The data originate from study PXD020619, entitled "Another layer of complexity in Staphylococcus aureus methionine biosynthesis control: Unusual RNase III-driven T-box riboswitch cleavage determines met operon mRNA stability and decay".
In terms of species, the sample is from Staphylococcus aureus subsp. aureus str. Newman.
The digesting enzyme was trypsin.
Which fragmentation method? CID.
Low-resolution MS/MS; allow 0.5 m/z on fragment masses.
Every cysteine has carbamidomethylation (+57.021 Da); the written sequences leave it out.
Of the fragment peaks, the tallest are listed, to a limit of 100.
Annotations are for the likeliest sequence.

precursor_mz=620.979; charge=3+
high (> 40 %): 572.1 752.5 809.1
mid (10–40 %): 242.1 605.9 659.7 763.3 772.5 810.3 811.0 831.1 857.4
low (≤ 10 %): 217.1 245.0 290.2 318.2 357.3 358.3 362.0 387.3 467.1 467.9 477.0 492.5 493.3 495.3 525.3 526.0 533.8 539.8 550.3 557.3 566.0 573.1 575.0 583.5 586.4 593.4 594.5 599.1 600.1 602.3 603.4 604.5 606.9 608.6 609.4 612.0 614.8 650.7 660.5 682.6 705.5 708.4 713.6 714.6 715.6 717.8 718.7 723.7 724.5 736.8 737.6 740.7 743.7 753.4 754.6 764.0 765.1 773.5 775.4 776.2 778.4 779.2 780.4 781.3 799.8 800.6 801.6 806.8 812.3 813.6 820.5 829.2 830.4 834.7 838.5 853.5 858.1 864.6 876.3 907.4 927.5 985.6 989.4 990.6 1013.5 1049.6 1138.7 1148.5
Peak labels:
m/z 217.1: a2
m/z 242.1: y2
m/z 358.3: b3
m/z 572.1: y15^3+
m/z 575.0: y9^2+
m/z 659.7: y11^2+
m/z 713.6: b7
m/z 714.6: b7 13C
m/z 723.7: y12^2+ or y6
m/z 752.5: y13^2+
m/z 809.1: y14^2+
m/z 838.5: y7
m/z 857.4: y15^2+
m/z 985.6: y8
m/z 1138.7: b10
m/z 1148.5: y9
Leading candidate: FPLGQAVYFDTEK(+8.01)DGR(+10.01)
Confidence in the match: secure
Other contenders: -
Molecular formula: C72[13C]12H123N15[15N]6O26; Theoretical neutral mass: 1859.9173 Da; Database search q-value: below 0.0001; Source protein: Aerobic glycerol-3-phosphate dehydrogenase (glpD, Q99UH2); Neutral mass: 1859.915 Da; Order not shown by the fragments: G4-Q5, A6-V7, T11-D14, G15-R16